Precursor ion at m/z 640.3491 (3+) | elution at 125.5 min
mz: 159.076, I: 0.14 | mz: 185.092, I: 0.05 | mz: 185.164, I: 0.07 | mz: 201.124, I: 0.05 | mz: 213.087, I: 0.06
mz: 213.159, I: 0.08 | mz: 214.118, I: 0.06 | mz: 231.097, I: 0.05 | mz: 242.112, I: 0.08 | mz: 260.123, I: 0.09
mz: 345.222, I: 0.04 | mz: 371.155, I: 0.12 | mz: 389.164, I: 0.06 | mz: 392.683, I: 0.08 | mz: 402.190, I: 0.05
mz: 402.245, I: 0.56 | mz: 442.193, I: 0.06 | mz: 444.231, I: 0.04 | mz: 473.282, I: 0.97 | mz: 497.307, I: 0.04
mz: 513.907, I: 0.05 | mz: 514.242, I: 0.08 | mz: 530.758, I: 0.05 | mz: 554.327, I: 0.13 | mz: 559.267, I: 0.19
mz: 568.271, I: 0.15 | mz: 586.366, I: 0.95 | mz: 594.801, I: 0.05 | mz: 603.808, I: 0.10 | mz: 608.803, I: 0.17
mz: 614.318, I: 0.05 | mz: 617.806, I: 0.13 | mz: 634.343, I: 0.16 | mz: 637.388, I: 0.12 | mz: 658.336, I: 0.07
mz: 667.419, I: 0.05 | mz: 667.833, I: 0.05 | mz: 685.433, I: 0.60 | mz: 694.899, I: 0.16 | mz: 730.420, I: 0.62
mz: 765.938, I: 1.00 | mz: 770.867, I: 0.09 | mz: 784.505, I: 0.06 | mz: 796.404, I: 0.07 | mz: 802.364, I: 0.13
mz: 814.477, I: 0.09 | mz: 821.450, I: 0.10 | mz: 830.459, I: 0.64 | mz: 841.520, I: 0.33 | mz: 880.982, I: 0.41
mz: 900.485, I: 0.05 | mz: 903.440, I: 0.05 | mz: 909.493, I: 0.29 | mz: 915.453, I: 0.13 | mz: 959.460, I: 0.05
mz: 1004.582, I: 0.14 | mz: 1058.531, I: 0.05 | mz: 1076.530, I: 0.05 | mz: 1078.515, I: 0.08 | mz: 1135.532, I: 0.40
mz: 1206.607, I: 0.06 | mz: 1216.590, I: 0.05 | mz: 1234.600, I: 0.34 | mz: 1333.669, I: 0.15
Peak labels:
ion	m/z
y(3) +LRG	345.222
y(4) +G	402.245
y(5) +A	473.282
y(6) +L	586.366
y(7) +V	685.433
y(8) +V	784.505
y(9) +G	841.520
y(10) +Y	1004.582
y(12)++ +RI	637.388
y(13)++ +D	694.899
y(14)++ +A	730.420
y(15)++ +A	765.938
y(16)++ +E	830.459
y(17)++ +T	880.982
y(18)++ +G	909.493
b(2) +TG	159.076
b(3) +T	260.123
b(4) +E	389.164
b(8)	802.364
b(9) +I	915.453
b(10) +Y	1078.515
b(11) +G	1135.532
b(11)++	568.271
b(12) +V	1234.600
b(12)++	617.806
b(13) +V	1333.669
y(16)-H2O++	821.450
y(18)-H2O++	900.485
b(3)-H2O	242.112
b(4)-H2O	371.155
b(5)-H2O	442.193
b(8)-H2O++	392.683
b(10)-H2O++	530.758
b(11)-H2O++	559.267
b(12)-H2O	1216.590
b(12)-H2O++	608.803
b(13)-H2O++	658.336
a(12)	1206.607
precursor-H2O+++	634.343
internal-VL-CO	185.164
internal-TE-H2O	213.087
internal-VL	213.159
internal-TE	231.097
Hits: {"TGTEAADRIYGVVLAGLRG": "99%"}
Mods: none
Calculated mass: 1918.0272 Da
Share of listed intensity explained: 89%
Cleavages seen: 16 of 18
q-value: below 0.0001
Measured neutral mass: 1918.025 Da

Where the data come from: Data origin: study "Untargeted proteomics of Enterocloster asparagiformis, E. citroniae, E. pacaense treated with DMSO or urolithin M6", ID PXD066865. The sample: material: cell lysate; treatment: vehicle (DMSO); time: 4 h. The digesting enzyme was trypsin. Analysis was carried out on Orbitrap Fusion.